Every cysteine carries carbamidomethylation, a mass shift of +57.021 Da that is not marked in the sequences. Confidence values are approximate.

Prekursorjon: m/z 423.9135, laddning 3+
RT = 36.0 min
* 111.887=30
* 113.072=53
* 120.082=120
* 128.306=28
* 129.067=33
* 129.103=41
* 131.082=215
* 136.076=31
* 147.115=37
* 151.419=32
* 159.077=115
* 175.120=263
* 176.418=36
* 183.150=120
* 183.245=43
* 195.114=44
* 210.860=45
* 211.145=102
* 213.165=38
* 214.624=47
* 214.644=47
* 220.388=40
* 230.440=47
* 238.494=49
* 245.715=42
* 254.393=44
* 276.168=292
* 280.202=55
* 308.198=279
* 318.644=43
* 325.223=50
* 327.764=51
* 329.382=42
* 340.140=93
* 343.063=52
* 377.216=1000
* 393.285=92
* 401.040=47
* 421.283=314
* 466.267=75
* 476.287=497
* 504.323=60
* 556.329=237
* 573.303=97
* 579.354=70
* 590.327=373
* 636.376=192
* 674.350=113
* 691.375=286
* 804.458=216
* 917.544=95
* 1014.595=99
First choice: ASPPLITNVTTR [0.99]
Modifications: none
Elemental formula: C55H96N16O18
Theoretical neutral mass: 1268.7089 Da
Precursor mass error: +7.7 ppm
Explained intensity: 78%
Species: Homo sapiens
Interpreted peaks:
377.22  y3
476.29  y4
590.33  y5
421.28  internal PPLI
276.17  y2
691.38  y6
308.20  internal PPL
175.12  y1
556.33  y10++
804.46  y7
131.08  a2
636.38  internal PPLITN
183.15  internal PL-CO
159.08  b2
674.35  y6-NH3
211.15  internal PL
1014.60  y9
573.30  y5-NH3
917.54  y8
466.27  b5
579.35  b6
195.11  internal PP

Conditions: Sample: Homo sapiens. The fragmentation method was HCD.